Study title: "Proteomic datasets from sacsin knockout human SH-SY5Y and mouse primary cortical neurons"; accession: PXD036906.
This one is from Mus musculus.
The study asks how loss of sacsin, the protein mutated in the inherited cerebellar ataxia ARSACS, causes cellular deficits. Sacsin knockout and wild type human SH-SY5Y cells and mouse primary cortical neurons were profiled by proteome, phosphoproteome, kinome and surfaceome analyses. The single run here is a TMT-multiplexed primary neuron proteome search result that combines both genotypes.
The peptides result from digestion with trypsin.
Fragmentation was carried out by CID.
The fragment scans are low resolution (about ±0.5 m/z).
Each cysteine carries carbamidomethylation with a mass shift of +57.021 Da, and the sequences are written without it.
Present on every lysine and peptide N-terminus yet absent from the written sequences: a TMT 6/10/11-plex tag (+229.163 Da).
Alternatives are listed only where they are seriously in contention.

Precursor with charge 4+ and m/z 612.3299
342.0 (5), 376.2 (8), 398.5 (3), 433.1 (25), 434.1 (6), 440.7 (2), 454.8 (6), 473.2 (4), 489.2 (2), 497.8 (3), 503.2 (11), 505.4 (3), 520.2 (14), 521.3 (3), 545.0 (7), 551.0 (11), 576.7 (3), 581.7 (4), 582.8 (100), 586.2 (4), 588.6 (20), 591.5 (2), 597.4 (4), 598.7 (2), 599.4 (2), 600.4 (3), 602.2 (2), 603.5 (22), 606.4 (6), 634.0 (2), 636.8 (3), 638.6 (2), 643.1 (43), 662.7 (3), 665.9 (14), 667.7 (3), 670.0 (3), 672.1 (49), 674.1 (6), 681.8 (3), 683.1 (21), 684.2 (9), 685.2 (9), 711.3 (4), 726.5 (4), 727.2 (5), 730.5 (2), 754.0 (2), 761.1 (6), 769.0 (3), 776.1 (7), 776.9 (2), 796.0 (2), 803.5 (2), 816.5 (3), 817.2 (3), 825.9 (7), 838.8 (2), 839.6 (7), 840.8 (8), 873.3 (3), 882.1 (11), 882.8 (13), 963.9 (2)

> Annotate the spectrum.
376.2 is y1, 433.1 is y2, 520.2 is y3, 683.1 is y4, 882.8 is b15(2+), 503.2 is y3-NH3, 434.1 is y2 13C, 521.3 is y3 13C, 684.2 is y4 13C

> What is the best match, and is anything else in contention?
  AHSVNGITEEANPTIYSGK	99%

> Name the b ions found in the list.
b15.

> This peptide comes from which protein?
Cold shock domain-containing protein E1 (Csde1, Q91W50), residues 582 to 600.

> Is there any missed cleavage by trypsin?
No missed cleavages.

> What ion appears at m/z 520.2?
The signal at m/z 520.2 corresponds to y3, namely the last 3 residues (SGK), charge 1+.